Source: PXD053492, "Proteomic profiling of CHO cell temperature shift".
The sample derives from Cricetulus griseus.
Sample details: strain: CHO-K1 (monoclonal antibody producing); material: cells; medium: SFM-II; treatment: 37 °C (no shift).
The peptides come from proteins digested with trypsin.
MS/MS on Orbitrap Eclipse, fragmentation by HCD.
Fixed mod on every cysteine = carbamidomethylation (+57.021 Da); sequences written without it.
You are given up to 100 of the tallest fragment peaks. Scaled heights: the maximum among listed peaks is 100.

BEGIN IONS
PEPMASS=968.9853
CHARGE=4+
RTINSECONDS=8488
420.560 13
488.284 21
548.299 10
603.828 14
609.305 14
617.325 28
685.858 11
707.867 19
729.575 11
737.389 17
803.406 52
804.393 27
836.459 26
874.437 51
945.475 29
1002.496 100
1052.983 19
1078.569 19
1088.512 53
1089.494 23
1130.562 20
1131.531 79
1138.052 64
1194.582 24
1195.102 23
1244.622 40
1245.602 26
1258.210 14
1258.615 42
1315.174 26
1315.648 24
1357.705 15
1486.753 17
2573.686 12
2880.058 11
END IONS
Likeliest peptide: KHSEAAIVLEQYAQDYEEAVLQLLEGAAWEEALR [0.99]
Mods: none
Formula: C173H266N44O57
Precursor error: -3.8 ppm
Intensity explained: 72%
From protein: Elongator complex protein 1 (Elp1, G3H9F5)
Residues: 1061-1094
Protein's organism: Cricetulus griseus
Order not fixed by the main ion series: K1-I7, L9-E10, Y12-E18, E31-R34
Ion assignments:
y4	488.284
b11++	603.828
y5	617.325
b7	737.389
y6	803.406
b8	836.459
y7	874.437
y8	945.475
y9	1002.496
b18++	1052.983
b10	1078.569
b19++	1088.512
y10	1131.531
b20++	1138.052
b21++	1194.582
y11	1244.622
b22++	1258.615
b23++	1315.174
y12	1357.705